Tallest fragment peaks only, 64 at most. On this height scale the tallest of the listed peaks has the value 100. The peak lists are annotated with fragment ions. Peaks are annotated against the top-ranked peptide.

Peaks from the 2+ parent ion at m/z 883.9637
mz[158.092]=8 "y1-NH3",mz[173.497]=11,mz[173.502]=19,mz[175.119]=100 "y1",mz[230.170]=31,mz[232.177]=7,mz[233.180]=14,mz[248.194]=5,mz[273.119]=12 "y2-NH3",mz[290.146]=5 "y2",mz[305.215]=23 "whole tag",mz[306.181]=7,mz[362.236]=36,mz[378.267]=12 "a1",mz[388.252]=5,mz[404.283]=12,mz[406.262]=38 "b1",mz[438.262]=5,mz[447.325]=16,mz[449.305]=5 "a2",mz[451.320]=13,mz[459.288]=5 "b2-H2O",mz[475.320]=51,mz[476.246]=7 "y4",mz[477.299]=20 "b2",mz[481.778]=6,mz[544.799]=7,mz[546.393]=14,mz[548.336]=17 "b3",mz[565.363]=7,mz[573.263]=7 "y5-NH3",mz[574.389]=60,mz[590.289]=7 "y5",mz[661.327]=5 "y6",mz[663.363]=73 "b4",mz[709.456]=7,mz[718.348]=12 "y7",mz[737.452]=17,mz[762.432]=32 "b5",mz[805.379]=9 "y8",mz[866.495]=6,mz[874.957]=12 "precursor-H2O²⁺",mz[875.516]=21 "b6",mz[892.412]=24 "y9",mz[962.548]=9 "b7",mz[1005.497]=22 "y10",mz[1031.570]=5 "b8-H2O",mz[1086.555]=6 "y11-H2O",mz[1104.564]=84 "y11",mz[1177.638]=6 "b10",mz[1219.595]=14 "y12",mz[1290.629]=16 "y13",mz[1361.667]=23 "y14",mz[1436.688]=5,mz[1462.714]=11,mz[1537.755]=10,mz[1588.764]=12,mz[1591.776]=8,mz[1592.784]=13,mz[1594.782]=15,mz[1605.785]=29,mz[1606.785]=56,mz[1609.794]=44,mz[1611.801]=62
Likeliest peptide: [+304.2071]-TAADVLSSGANSVDR, 0.99
Formula: C66[13C]7H124N20[15N]2O28
Monoisotopic mass: 1765.9131 Da
Mass error: -0.1 ppm
Share of listed intensity explained: 51%
Cleavages seen: 13 of 14
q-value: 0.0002

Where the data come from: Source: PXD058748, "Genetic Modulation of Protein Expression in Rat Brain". Organism of origin: Rattus norvegicus. Recorded for this sample: material: whole brain. Enzyme used for proteolysis: trypsin. Precursors were fragmented using HCD; instrument: Orbitrap Fusion.